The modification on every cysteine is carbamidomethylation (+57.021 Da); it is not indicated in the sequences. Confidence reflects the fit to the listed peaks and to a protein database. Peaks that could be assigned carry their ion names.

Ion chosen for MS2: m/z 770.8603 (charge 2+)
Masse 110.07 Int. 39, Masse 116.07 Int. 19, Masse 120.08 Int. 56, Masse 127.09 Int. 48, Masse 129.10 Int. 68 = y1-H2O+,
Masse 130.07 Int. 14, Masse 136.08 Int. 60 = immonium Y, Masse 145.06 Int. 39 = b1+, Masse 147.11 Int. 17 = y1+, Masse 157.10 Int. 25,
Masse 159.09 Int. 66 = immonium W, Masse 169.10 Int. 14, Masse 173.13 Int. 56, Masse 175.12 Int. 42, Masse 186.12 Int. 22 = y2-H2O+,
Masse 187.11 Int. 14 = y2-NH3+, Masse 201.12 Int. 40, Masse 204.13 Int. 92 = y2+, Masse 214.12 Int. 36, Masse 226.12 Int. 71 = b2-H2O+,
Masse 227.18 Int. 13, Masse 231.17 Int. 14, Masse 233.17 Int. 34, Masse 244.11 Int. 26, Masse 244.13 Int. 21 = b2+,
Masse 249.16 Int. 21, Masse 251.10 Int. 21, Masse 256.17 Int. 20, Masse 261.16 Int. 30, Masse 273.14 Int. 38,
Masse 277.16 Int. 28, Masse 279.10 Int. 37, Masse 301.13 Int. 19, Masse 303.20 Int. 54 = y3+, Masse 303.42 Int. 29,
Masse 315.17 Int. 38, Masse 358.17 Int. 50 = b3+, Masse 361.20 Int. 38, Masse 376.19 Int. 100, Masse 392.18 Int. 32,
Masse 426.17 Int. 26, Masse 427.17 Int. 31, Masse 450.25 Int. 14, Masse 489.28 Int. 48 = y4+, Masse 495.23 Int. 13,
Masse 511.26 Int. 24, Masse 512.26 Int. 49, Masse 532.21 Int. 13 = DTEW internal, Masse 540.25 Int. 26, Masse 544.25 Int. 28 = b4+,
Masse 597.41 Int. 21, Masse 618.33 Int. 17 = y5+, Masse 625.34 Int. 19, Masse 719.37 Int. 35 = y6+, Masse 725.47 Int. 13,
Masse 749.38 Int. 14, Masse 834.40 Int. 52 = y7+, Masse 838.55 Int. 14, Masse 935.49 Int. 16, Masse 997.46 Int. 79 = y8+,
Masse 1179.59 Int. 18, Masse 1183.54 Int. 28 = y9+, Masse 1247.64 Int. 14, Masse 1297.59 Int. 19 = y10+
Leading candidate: [+43.0058]-TVNWYDTEWVGK
Est. probability: 90%
Precursor error: +4.3 ppm
Matched intensity: 42%
Bond coverage: 11 of 11
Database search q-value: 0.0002
From protein: Ammonia monooxygenase, subunit B (amoB, A0A0S4KWM9)
Position in protein: 47-58
Observed mass: 1539.706 Da

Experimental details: In terms of species, the sample is from Candidatus Nitrospira inopinata. For digestion, trypsin was used. The mass spectrometer used was Q Exactive HF, with HCD as the fragmentation method.